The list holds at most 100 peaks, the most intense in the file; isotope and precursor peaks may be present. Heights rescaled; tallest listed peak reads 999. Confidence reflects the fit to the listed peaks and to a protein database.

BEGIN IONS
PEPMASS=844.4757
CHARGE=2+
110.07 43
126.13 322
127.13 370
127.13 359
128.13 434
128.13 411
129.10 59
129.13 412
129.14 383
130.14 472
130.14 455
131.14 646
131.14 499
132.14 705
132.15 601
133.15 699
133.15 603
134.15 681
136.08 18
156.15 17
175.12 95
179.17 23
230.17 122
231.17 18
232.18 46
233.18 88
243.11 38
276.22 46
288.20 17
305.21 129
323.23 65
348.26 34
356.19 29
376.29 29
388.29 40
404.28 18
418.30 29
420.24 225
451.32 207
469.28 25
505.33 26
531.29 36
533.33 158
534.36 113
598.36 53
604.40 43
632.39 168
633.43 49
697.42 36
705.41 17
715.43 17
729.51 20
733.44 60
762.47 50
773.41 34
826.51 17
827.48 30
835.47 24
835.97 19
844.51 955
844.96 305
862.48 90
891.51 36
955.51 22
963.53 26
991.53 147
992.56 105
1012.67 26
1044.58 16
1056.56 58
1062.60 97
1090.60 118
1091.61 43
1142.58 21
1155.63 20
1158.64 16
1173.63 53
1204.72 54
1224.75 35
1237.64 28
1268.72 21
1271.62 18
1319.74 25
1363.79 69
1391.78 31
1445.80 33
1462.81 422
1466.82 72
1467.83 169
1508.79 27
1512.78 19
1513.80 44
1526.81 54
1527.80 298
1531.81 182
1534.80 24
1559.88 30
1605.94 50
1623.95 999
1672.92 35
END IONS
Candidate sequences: {"(tmtpro)-N(deam)LVTEEVM(ox)K(tmtpro)": "99%"}
PTMs: a TMTpro tag on the N-terminus, deamidation on N1, oxidation on M8 and a TMTpro tag on K9
Elemental formula: C61[13C]14H128N12[15N]4O24S
Monoisotopic mass: 1686.9359 Da
Precursor mass error: +0.5 ppm
Explained intensity: 67%
Backbone bonds with an ion: 8 of 8
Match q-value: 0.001
From protein: Glucose-6-phosphate isomerase (GPI, A0A9F2WK37)
Residues: 31-39
Measured neutral mass: 1686.937 Da
Stretches of unproven order: none
Assigned peaks: 126.13 tag reporter, 127.13 tag reporter, 127.13 tag reporter, 128.13 tag reporter, 128.13 tag reporter, 129.13 tag reporter, 129.14 tag reporter, 130.14 tag reporter, 130.14 tag reporter, 131.14 tag reporter, 131.14 tag reporter, 132.14 tag reporter, 132.15 tag reporter, 133.15 tag reporter, 133.15 tag reporter, 134.15 tag reporter, 305.21 whole tag, 420.24 b1, 451.32 y1, 505.33 a2, 533.33 b2, 534.36 y2-CH4SO, 598.36 y2, 604.40 a3, 632.39 b3, 633.43 y3-CH4SO, 697.42 y3, 715.43 b4-H2O, 733.44 b4, 762.47 y4-CH4SO, 835.47 prec-H2O 2+, 862.48 b5, 891.51 y5-CH4SO, 955.51 y5, 963.53 a6, 991.53 b6, 992.56 y6-CH4SO, 1056.56 y6, 1062.60 a7, 1090.60 b7, 1155.63 y7, 1173.63 b8-CH4SO, 1204.72 y8-CH4SO, 1237.64 b8, 1268.72 y8

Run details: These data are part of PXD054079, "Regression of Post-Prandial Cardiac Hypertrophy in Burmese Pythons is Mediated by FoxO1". The specimen is from Python bivittatus. Sample details: material: heart ventricle tissue; mixed: pooled feeding timepoints (TMT multiplex). Digestion of the proteins employed trypsin. Mass spectrometer: Q Exactive HF-X. The peak lists were processed by MaxQuant, which moves fragments of known charge to their 1+ m/z.